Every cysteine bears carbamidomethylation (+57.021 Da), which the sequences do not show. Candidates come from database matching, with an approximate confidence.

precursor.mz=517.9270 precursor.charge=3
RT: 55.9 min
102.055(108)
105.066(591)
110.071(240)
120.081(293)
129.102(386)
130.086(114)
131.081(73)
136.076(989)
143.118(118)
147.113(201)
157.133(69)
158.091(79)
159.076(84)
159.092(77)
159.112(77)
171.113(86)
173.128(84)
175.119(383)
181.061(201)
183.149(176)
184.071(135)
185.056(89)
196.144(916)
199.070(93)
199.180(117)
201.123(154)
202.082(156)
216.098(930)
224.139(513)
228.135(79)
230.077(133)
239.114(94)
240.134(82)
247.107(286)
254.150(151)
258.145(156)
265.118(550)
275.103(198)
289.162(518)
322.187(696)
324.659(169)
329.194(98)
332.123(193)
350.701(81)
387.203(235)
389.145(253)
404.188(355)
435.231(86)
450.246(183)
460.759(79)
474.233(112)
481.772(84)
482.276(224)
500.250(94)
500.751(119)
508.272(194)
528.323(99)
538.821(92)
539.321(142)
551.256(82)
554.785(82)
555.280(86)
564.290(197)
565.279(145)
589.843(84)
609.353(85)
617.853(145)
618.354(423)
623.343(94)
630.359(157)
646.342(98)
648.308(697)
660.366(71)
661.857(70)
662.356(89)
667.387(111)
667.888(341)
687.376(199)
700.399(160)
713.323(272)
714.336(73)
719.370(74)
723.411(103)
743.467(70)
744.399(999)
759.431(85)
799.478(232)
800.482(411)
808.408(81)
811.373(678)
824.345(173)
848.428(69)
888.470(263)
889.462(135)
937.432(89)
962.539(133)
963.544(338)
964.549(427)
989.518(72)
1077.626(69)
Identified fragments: 175.119 y1 | 450.246 y4 | 564.290 y5 | 888.470 y8 | 989.518 y9 | 661.857 y12++ | 719.370 y13++ | 230.077 b2 | 158.091 y1-NH3 | 554.785 y10-H2O++ | 555.280 y10-NH3++ | 202.082 a2 | 110.071 imm H | 120.081 imm F | 662.356 y12++ iso1
Proposed sequence: NDPVHTPNLNGFAR
P(correct): 90%
Mods: none
Chemical formula: C67H102N22O21
Calculated mass: 1550.7590 Da
Bond coverage: 7 of 13
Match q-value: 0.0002
Order not fixed by the main ion series: P3-H5, P7-L9, G11-A13
Apparently also in the isolation window: SQVGTLYGTLAKGPR, 3+, precursor 516.62. Ions: 216.098 b2 | 329.194 y3 | 528.323 y5 | 799.478 y8 | 962.539 y9

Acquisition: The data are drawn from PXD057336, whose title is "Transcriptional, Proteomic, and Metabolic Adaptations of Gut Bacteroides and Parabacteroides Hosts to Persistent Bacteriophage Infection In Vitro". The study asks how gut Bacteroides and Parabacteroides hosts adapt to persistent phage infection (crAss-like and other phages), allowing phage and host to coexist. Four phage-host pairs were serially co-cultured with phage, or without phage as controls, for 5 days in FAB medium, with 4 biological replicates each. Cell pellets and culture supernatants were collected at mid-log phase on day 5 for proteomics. Digestion protease: trypsin. Setup: Orbitrap Exploris 480, HCD.